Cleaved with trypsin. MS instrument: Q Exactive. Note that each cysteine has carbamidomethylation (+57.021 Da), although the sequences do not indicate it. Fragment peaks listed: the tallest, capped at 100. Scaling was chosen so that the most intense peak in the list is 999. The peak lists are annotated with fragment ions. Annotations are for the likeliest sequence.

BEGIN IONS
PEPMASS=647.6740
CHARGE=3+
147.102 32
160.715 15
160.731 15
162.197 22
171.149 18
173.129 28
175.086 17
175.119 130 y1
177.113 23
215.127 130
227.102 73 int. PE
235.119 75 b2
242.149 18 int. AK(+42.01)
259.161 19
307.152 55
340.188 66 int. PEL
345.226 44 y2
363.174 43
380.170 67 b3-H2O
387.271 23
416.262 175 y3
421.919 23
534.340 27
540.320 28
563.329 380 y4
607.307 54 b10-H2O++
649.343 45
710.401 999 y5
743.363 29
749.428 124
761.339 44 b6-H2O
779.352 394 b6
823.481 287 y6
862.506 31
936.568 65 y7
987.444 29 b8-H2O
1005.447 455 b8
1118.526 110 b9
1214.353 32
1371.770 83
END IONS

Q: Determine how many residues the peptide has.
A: Number of residues: 15.

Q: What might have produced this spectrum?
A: HPYFYAPELLFFAK(+42.01)R (very likely)

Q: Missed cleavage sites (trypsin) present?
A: Missed sites: 0.

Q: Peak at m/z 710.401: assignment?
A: The ion y5 gives the peak at m/z 710.401; it corresponds to the last 5 residues (FFAKR), charge 1+.

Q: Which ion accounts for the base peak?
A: The peak at m/z 710.401 is assigned to y5, which represents the last 5 residues (FFAKR), charge 1+.